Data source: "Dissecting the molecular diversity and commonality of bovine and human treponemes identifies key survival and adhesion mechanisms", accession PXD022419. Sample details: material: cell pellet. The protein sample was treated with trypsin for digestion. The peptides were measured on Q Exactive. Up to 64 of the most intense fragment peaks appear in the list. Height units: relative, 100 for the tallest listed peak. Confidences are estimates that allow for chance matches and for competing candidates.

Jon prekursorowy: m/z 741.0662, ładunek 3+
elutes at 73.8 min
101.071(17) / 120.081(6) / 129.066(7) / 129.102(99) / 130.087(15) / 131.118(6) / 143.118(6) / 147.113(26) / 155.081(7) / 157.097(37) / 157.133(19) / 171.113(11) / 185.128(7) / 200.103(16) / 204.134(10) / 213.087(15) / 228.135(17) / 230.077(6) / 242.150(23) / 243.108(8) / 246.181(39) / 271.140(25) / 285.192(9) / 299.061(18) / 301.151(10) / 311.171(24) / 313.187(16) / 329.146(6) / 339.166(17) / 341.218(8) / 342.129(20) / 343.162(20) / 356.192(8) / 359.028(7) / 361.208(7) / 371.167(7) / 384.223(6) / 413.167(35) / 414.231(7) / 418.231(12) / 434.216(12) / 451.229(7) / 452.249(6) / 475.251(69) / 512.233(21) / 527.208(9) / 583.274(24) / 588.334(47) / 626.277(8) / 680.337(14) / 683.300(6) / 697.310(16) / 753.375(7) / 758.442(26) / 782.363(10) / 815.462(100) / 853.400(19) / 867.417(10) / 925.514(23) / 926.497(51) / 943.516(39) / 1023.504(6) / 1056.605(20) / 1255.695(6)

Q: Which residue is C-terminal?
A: That is lysine (K).

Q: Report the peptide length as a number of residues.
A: A total of 24 residues.

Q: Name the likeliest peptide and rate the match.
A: GVNPDEAVAIGAAIQGGILGGDVK [very high]

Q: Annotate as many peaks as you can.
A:
ion	m/z
imm(Q)	101.071
GA internal	129.066
a2	129.102
y1-NH3	130.087
AV-CO internal	143.118
y1	147.113
b2	157.097
AI-CO internal	157.133
AV internal	171.113
AI internal	185.128
GAA internal	200.103
PD internal	213.087
GGI internal	228.135
GGD internal	230.077
IQ internal	242.150
QGG internal	243.108
y2	246.181
b3	271.140
VNP internal	311.171
AIQ internal	313.187
GGDV internal	329.146
VAIG internal	341.218
PDE internal	342.129
LGGD internal	343.162
IQGG internal	356.192
y3	361.208
AAIQ internal	384.223
PDEA internal	413.167
y4	418.231
y5	475.251
PDEAV internal	512.233
PDEAVA internal	583.274
y6	588.334
b7	683.300
y8	758.442
b8	782.363
y9	815.462
b9	853.400
y10-H2O	925.514
y10-NH3	926.497
y10	943.516
b11	1023.504
y11	1056.605
y14	1255.695

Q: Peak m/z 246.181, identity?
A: m/z 246.181 is identified as y2, representing the last 2 residues (VK), charge 1+.

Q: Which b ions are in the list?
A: b2, b3, b7, b8, b9 and b11.

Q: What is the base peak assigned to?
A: m/z 815.462 is assigned as y9, that is, the last 9 residues (GGILGGDVK), charge 1+.